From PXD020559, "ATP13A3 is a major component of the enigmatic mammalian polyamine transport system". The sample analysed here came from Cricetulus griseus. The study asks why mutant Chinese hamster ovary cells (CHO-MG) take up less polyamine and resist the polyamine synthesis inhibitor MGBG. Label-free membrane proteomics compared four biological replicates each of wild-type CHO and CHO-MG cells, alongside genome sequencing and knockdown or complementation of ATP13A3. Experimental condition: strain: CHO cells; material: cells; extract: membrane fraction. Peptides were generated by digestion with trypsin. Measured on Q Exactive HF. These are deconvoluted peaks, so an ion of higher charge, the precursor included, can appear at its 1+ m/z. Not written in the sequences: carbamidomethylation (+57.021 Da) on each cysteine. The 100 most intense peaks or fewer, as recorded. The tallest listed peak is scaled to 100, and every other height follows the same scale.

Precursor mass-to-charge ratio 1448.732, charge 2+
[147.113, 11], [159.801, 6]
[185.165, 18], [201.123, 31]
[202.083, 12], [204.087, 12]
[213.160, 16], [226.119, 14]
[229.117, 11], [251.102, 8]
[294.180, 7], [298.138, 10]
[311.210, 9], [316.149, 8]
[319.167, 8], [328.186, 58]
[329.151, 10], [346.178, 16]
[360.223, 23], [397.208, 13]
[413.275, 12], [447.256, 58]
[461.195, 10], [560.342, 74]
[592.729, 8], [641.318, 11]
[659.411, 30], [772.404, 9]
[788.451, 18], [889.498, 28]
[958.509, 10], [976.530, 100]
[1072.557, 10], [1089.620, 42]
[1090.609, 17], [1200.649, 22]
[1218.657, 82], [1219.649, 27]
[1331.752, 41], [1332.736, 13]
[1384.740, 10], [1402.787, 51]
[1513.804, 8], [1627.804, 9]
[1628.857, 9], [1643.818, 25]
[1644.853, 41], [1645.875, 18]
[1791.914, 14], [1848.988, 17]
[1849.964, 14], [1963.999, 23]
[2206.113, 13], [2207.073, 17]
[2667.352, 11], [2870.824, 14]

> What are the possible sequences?
LVDISYGGENGFNQAIELSTEVLSNVK - 0.99

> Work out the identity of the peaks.
  976.530 y9
  1218.657 y11
  560.342 y5
  328.186 b3
  447.256 y4
  1402.787 y13
  1089.620 y10
  1331.752 y12
  1644.853 y15
  201.123 internal IS
  659.411 y6
  889.498 y8
  360.223 y3
  1200.649 y11-H2O
  788.451 y7
  185.165 a2
  1848.988 y17
  213.160 b2
  1791.914 y16
  2206.113 y21
  202.083 internal SN
  147.113 y1
  229.117 internal DI
  298.138 internal DIS-H2O
  958.509 y9-H2O
  316.149 internal DIS
  1513.804 y14-NH3
  251.102 internal SY

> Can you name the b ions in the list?
b2 and b3.

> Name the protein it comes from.
Eukaryotic peptide chain release factor subunit 1 (Etf1, A0A9J7FC62), residues 253 to 279; number of other genes with the same peptide: 2.

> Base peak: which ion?
The ion observed at m/z 976.530 is y9. It represents the last 9 residues (STEVLSNVK), charge 1+.

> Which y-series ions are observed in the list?
y1, y3, y4, y5, y6, y7, y8, y9, y10, y11, y12, y13, y15, y16, y17 and y21.